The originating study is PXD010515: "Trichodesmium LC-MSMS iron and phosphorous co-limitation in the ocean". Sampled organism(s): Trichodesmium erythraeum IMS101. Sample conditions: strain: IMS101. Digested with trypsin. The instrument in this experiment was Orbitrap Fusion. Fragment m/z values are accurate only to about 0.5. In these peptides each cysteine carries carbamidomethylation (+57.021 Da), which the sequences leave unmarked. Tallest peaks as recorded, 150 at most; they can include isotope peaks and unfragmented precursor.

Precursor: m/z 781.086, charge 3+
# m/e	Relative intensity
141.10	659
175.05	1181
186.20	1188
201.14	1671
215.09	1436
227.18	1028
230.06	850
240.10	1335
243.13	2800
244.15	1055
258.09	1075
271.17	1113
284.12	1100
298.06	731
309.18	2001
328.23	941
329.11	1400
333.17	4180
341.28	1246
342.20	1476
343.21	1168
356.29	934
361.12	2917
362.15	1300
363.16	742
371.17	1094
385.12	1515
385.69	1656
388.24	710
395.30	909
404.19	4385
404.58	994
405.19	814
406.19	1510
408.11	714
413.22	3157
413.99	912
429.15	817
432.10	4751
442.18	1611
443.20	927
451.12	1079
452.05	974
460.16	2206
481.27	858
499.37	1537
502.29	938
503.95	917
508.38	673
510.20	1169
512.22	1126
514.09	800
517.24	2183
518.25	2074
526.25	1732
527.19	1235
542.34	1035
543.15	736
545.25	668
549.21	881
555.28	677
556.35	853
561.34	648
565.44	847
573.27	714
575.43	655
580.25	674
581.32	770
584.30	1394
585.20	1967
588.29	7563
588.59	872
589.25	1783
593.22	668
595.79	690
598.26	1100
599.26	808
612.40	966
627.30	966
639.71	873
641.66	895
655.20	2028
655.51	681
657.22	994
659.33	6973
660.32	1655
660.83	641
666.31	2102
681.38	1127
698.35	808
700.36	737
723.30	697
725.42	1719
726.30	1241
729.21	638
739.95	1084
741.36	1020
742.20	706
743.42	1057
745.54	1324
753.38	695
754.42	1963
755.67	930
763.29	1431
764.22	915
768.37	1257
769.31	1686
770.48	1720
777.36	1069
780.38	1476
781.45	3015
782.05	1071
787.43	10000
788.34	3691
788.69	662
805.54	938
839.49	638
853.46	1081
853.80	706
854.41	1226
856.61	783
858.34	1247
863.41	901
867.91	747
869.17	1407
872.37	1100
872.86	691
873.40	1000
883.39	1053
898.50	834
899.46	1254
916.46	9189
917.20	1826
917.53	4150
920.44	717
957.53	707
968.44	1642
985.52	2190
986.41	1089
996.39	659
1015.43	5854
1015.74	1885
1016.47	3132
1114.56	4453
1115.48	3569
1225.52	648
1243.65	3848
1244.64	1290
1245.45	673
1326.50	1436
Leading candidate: MDNVIGLEIIEVVEQAAIASAR
Estimated confidence: confident, 99%
Modifications: none
Elemental formula: C101H173N27O34S
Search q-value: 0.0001
Protein match: D-fructose 1,6-bisphosphatase class 2/sedoheptulose 1,7-bisphosphatase (Tery_0948, Q117I5)
Location: 1-22
Species: Trichodesmium erythraeum
Residues the ladder does not order: M1-N3, S20-A21
Peak annotations: 175.05 y1, 333.17 y3, 361.12 b3, 404.19 y4, 442.18 b4-H2O, 460.16 b4, 508.38 y10^2, 517.24 y5, 545.25 a5, 555.28 b5-H2O, 573.27 b5, 588.29 y6, 659.33 y7, 660.32 y7 M+1, 743.42 b7, 787.43 y8, 788.34 y8 M+1, 854.41 b8-H2O, 856.61 y16^2, 872.37 b8, 899.46 y9-NH3, 916.46 y9, 957.53 a9, 968.44 b9-NH3, 985.52 b9, 986.41 b9 M+1, 1015.43 y10, 1114.56 y11, 1115.48 y11 M+1, 1243.65 y12, 1244.64 y12 M+1